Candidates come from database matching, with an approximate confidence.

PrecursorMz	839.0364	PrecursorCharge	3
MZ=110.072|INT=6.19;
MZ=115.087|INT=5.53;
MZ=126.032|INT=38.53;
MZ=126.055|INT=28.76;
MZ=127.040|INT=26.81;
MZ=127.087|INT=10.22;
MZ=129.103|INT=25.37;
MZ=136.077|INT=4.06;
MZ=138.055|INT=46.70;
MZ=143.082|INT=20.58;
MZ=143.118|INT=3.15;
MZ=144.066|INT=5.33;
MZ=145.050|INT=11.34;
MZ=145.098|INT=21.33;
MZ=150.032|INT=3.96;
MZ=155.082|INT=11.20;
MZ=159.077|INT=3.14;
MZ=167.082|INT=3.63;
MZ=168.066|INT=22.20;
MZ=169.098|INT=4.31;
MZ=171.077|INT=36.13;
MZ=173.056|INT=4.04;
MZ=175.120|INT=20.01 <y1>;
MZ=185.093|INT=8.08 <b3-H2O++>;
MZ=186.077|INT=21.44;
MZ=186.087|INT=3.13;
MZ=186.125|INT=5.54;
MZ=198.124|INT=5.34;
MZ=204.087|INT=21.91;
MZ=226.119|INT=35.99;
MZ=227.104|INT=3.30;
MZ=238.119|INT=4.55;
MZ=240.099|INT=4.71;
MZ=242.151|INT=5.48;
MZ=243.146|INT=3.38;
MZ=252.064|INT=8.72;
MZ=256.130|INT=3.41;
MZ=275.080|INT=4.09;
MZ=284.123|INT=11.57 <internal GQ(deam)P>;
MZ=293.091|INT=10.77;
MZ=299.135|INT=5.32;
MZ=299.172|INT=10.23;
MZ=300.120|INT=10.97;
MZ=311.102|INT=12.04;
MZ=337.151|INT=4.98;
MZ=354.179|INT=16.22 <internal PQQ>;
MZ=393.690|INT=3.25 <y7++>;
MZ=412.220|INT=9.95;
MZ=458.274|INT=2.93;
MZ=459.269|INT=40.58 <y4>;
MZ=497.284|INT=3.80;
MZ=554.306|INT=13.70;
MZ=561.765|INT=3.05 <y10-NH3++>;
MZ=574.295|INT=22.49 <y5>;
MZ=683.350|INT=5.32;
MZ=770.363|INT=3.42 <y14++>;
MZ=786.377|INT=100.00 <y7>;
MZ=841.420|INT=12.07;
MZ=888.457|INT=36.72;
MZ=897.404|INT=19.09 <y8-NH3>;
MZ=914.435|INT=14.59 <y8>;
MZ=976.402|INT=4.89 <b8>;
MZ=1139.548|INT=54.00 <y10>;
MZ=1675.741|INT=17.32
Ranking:
  EKEDM(ox)NVNVN(deam)GQ(deam)PQQPDDGINR (moderate)
Precursor neutral mass: 2514.087 Da

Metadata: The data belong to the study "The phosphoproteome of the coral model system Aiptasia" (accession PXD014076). The sample was sourced from Exaiptasia diaphana. The sample: material: whole anemones; extract: TiO2 phosphopeptide enrichment after high pH fractionation. Proteins were subjected to digestion with trypsin. These are deconvoluted peaks, so an ion of higher charge, the precursor included, can appear at its 1+ m/z.